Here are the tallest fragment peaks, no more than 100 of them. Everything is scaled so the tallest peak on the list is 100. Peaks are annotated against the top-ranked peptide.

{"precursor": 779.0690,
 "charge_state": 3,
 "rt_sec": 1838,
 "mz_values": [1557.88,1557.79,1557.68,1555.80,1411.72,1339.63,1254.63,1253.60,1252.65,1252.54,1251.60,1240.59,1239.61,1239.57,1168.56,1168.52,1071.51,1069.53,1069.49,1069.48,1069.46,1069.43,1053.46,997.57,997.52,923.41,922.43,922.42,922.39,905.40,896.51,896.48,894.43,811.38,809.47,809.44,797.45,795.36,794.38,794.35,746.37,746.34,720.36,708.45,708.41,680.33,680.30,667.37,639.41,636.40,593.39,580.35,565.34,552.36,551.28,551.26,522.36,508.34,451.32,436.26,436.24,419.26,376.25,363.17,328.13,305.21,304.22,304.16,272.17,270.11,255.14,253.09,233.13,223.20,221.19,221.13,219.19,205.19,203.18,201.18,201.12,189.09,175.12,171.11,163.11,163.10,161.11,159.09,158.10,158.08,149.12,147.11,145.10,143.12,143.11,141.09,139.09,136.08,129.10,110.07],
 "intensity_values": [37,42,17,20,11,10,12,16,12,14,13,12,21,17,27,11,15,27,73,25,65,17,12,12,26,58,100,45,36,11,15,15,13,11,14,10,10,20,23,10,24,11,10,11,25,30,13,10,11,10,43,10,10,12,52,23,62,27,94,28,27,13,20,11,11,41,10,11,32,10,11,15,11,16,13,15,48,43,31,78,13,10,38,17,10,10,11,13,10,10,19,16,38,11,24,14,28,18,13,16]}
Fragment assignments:
y1 +K[+304.2054]: 451.32
y2 +A: 522.36
y3 +A: 593.39
b2 +[+304.2054]-MD: 551.28
b3 +E: 680.33
b4 +N: 794.38
b5 +E: 923.41
b8 +FVA: 1240.59
b9 +V: 1339.63
b5-18: 905.40
b6-17: 1053.46
whole tag: 305.21
Leading candidate: [+304.2054]-MDENEFVAVTSTNAAK[+304.2054]
Probability correct: 0.99
Other possibilities: -
PTMs: an iTRAQ 8-plex tag on the N-terminus and an iTRAQ 8-plex tag on K16 | Chemical formula: C86[13C]14H163N25[15N]2O34S | Monoisotopic mass: 2334.1987 Da | Mass error: -5.8 ppm | Backbone bonds with an ion: 9 of 15 | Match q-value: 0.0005 | Protein match: Dihydropyrimidinase like 4 (DPYSL4, A0ABI7X607) | Protein's organism: Felis catus | Observed mass: 2334.185 Da | Order not fixed by the main ion series: M1-D2, F6-A8, T10-N13

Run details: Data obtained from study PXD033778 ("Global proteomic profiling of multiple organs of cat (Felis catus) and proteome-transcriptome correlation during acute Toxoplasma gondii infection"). Sampled organism(s): Felis catus. Sample details: time: 7 days post-infection. Proteins were digested with trypsin. Recorded on TripleTOF 5600.